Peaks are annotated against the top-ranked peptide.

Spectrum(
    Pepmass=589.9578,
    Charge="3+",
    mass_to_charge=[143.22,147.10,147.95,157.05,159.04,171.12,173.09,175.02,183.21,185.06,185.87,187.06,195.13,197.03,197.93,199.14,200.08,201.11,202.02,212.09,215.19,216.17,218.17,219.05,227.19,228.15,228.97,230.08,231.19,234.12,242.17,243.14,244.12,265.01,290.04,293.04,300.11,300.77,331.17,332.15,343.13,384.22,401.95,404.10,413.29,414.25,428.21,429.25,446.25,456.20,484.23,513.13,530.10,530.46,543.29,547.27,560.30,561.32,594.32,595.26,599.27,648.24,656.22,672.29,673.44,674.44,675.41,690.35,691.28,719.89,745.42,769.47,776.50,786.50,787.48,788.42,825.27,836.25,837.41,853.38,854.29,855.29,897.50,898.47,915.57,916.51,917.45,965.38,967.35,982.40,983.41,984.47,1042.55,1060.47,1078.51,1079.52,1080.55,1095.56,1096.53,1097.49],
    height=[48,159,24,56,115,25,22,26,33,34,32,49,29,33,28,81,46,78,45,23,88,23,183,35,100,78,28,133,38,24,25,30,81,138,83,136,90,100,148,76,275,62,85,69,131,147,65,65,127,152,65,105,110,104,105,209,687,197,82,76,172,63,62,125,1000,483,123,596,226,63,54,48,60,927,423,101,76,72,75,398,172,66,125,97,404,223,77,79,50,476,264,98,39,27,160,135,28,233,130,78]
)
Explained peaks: y1 (147.10), y2 (218.17), b2 (230.08), y3 (331.17), b4-NH3 (384.22), y4 (446.25), y5-NH3 (543.29), y5 (560.30), y5 M+1 (561.32), b6-H2O (672.29), y6 (673.44), y6 M+1 (674.44), b6 (690.35), b6 M+1 (691.28), y7 (786.50), y7 M+1 (787.48), b7 (853.38), b7 M+1 (854.29), y8-H2O (897.50), y8 (915.57), y8 M+1 (916.51), b8-NH3 (965.38), b8 (982.40), b8 M+1 (983.41), y9 or b9-NH3 (1078.51), b9 (1095.56), b9 M+1 (1096.53)
Likeliest peptide: KTGNEC(cam)YELLNDLAK
Confidence: 0.99
Formula: C75H122N20O27S; Precursor neutral mass: 1766.852 Da; Peptide ends: one end was not made by the enzyme

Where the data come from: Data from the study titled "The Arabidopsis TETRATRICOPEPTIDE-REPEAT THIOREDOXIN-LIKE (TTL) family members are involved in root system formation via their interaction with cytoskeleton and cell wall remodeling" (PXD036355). Organism: Arabidopsis thaliana. Digestion was done with trypsin. MS used: Orbitrap Fusion. Fragments were measured at unit resolution, so match them within 0.5 m/z.